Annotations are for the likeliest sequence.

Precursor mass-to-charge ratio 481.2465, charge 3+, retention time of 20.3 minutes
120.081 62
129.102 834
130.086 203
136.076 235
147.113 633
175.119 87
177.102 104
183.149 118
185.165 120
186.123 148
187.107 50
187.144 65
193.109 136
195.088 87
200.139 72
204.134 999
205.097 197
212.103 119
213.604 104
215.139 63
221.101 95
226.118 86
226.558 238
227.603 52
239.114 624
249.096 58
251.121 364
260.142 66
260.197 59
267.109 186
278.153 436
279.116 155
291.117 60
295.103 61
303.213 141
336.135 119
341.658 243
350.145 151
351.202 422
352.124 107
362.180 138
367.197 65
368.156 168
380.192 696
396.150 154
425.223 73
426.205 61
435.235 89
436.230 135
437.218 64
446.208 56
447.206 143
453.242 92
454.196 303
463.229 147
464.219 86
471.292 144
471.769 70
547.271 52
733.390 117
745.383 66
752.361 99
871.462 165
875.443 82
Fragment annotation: y1 +K = 147.113; y2 +L = 260.197; y4 +PN = 471.292; y8 = 875.443; b3 +RC(+57.02)H = 454.196; b3 2+ = 227.603; b5 2+ +ID = 341.658; y1-H2O = 129.102; y1-NH3 = 130.086; a3 = 426.205
First choice: RC(+57.02)HIDTSTPNLK (confidence 99%)
Modified residues: carbamidomethylation on C2 | Formula: C59H100N20O20S | Organism: Fervidobacterium pennivorans | Order not fixed by the main ion series: R1-H3, T6-T8, P9-N10

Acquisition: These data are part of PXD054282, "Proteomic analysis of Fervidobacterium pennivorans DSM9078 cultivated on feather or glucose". In terms of species, the sample is from Fervidobacterium pennivorans DSM 9078. Recorded for this sample: strain: DSM 9078; genome: CP003260. Proteins were cut into peptides with trypsin. Tandem mass spectra were obtained on Orbitrap Exploris 480.